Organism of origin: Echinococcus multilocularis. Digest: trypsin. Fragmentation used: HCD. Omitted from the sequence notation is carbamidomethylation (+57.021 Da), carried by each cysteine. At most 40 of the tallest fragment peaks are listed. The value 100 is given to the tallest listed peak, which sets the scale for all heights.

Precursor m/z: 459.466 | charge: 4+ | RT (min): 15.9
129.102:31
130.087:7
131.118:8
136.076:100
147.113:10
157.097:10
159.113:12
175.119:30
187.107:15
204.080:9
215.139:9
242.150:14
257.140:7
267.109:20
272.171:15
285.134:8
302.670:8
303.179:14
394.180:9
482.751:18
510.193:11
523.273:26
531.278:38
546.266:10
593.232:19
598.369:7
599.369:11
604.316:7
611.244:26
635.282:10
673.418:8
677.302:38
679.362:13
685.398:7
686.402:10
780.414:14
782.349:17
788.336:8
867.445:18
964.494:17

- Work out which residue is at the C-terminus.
  R = arginine.

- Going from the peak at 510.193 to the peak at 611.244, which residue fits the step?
  The peaks are 101.051 apart, matching threonine (T) with residue mass 101.048.

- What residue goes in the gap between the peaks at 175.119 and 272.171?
  The gap amounts to 97.052; the matching residue is proline (P) at residue mass 97.053.

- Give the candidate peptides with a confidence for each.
  HEENTYPPSTGVGGHPR (confidence 0.99)

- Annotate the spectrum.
  175.119,y(1)
272.171,y(2)
523.273,y(5)
679.362,y(7)
780.414,y(8)
867.445,y(9)
964.494,y(10)
482.751,y(10)++
531.278,y(11)++
267.109,b(2)
510.193,b(4)
611.244,b(5)
782.349,b(15)++
593.232,b(5)-H2O
129.102,internal GV-CO
157.097,internal GV
136.076,imm(Y)

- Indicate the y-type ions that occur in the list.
  y1, y2, y5, y7, y8, y9, y10 and y11.